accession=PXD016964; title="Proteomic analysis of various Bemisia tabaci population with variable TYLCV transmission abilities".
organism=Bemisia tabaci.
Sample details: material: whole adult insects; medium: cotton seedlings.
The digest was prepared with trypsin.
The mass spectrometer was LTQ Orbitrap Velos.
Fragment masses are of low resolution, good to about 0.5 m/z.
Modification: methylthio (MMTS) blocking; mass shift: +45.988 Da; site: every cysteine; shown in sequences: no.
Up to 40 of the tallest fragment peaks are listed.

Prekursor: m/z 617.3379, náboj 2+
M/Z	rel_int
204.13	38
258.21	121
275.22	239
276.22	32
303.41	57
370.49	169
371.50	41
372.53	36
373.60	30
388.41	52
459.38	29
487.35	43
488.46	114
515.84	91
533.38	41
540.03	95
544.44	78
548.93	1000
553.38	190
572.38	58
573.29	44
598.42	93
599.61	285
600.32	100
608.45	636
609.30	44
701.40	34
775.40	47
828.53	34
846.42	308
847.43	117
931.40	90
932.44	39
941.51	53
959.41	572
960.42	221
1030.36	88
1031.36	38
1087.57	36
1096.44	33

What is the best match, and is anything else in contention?
HHIANKTEVGK
Reliability: secure, 99%
Other possibilities: nothing close

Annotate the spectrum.
548.93 y10++, 608.45 prec-H2O++, 959.41 y9, 846.42 y8, 275.22 b2, 960.42 y9 isotope, 258.21 y5-H2O++ or b2-NH3, 847.43 y8 isotope, 540.03 y10-H2O++, 515.84 b9++, 931.40 b8, 1030.36 b9, 303.41 y3, 941.51 y9-H2O, 775.40 y7, 533.38 y5, 932.44 b8 isotope, 1031.36 b9 isotope, 204.13 y2, 1087.57 b10, 701.40 b6, 828.53 y8-H2O, 1096.44 y10, 459.38 b4

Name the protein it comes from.
GTP:AMP phosphotransferase, mitochondrial (Adk3, A0A9P0F7X0), residues 41 to 51.